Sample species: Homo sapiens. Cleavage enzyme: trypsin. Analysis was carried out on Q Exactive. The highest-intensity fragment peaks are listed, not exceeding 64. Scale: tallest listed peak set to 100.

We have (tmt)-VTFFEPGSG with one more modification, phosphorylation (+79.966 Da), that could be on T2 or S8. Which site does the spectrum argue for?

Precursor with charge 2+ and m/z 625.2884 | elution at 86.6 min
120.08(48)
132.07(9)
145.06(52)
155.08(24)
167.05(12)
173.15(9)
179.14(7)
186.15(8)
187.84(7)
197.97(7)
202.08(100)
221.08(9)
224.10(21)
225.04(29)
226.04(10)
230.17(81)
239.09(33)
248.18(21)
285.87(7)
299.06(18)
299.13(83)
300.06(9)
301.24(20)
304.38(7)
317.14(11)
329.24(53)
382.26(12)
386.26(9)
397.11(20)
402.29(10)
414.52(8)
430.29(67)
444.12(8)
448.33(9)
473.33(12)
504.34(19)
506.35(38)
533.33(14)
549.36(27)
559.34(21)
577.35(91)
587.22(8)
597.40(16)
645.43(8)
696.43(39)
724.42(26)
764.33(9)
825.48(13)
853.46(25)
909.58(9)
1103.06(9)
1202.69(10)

The observation of b2 at 430.29, b3 at 577.35 and b4 at 724.42 is consistent with S8 and inconsistent with T2. The residue carrying it is S8: (tmt)-VTFFEPGS(ph)G.

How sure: near certain
What each peak is: 120.08 [immonium F], 145.06 [y2-H3PO4], 155.08 [int(PG)], 202.08 [y3-H3PO4], 230.17 [tag ion], 299.13 [y4-H3PO4], 300.06 [y3], 301.24 [a1], 329.24 [b1], 397.11 [y4], 402.29 [a2], 430.29 [b2], 549.36 [a3], 559.34 [b3-H2O], 577.35 [b3], 696.43 [a4], 724.42 [b4], 825.48 [a5], 853.46 [b5]